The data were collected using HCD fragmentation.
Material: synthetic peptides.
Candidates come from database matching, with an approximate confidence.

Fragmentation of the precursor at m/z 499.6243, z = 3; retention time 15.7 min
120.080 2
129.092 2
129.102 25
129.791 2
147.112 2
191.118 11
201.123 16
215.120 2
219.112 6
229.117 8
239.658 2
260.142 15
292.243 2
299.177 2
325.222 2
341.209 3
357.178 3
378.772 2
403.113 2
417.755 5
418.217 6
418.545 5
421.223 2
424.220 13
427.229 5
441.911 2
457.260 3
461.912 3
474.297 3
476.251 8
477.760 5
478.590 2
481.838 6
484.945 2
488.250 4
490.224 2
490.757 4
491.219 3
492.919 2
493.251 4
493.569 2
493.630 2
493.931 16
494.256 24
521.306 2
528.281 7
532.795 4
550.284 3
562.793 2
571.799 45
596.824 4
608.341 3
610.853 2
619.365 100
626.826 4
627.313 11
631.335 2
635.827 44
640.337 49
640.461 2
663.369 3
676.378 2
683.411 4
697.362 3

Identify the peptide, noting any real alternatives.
{"MKPVKHLLTTSNK": 0.99}

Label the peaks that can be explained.
129.10 -> y_1-H2O, 147.11 -> y_1, 260.14 -> b_2, 325.22 -> internal KPV, 417.76 -> b_7²⁺, 457.26 -> y_8²⁺, 474.30 -> b_8²⁺, 521.31 -> y_9²⁺, 550.28 -> y_5, 610.85 -> y_11-NH3²⁺, 619.37 -> y_11²⁺, 663.37 -> y_6, 683.41 -> y_12²⁺

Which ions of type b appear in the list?
b2, b7 and b8.